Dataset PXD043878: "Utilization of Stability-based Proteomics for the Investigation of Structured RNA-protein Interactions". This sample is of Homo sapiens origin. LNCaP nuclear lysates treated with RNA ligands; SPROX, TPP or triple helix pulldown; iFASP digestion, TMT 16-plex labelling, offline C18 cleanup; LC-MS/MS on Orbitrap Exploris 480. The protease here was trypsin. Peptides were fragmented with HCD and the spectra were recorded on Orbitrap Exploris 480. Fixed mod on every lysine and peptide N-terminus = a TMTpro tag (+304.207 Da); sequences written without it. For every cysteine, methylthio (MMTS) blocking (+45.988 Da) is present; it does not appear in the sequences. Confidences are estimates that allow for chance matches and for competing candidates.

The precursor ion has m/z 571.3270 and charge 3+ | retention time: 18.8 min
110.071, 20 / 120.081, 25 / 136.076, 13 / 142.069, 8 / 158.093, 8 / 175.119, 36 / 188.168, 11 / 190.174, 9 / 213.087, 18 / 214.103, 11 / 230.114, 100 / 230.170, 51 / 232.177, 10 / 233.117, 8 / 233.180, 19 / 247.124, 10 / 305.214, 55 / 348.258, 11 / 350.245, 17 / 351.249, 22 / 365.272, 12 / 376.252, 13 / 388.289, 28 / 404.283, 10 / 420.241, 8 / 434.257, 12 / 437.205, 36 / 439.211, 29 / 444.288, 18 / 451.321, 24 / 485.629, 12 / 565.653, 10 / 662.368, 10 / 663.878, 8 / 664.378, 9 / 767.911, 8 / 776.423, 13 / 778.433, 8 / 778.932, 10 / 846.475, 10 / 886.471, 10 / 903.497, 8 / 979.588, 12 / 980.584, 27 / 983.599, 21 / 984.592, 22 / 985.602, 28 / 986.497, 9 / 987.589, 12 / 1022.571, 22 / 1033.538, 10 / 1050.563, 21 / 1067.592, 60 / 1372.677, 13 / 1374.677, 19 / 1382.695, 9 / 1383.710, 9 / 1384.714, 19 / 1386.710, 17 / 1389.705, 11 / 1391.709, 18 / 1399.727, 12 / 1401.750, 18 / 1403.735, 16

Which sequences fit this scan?
RQQEGFKPN (near certain)

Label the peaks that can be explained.
- 120.081: immonium F
- 213.087: y2-NH3
- 230.114: y2
- 305.214: intact tag
- 565.653: parent-NH3^3+
- 846.475: b4
- 886.471: b5-NH3
- 903.497: b5
- 1022.571: a6
- 1033.538: b6-NH3
- 1050.563: b6